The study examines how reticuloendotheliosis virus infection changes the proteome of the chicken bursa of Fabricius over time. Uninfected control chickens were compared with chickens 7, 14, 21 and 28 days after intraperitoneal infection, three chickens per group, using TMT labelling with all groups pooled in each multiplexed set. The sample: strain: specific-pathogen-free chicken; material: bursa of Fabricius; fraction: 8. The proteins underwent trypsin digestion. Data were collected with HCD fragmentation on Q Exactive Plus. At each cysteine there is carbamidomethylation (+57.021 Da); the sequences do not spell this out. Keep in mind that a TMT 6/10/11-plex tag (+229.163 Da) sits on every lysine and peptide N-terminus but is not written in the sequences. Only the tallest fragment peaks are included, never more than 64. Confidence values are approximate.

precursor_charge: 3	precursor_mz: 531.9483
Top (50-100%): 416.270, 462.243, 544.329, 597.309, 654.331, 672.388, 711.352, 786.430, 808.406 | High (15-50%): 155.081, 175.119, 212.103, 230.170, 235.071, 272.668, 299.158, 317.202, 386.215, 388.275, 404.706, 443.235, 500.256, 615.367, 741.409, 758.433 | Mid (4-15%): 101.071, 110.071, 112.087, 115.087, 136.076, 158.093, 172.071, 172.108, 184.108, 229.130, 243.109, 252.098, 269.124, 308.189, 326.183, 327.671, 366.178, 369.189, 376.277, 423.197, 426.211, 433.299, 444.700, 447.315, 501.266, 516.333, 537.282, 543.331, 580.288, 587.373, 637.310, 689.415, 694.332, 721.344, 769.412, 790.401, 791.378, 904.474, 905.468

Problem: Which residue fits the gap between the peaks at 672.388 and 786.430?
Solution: The peaks are 114.042 apart, matching asparagine (N) with residue mass 114.043.

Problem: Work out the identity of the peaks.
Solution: [(175.12, "y1"), (386.22, "y4"), (443.24, "y5"), (500.26, "y6"), (597.31, "y7"), (299.16, "y7 2+"), (654.33, "y8"), (327.67, "y8 2+"), (711.35, "y9"), (808.41, "y10"), (404.71, "y10 2+"), (317.20, "b1"), (416.27, "b2"), (544.33, "b3"), (615.37, "b4"), (672.39, "b5"), (786.43, "b6"), (158.09, "y1-NH3"), (369.19, "y4-NH3"), (426.21, "y5-NH3"), (580.29, "y7-NH3"), (637.31, "y8-NH3"), (694.33, "y9-NH3"), (791.38, "y10-NH3"), (388.28, "a2"), (516.33, "a3"), (587.37, "a4"), (758.43, "a6"), (155.08, "internal PG"), (172.07, "internal GN"), (184.11, "internal NP-CO"), (212.10, "internal NP"), (243.11, "internal AGN"), (269.12, "internal GNP"), (366.18, "internal PGGPG"), (423.20, "internal PGGPGG"), (101.07, "Q immonium"), (112.09, "R-NH3 immonium"), (230.17, "tag ion")]

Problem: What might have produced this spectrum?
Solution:
1) SVQAGNPGGPGGPGGR (prob. 0.99)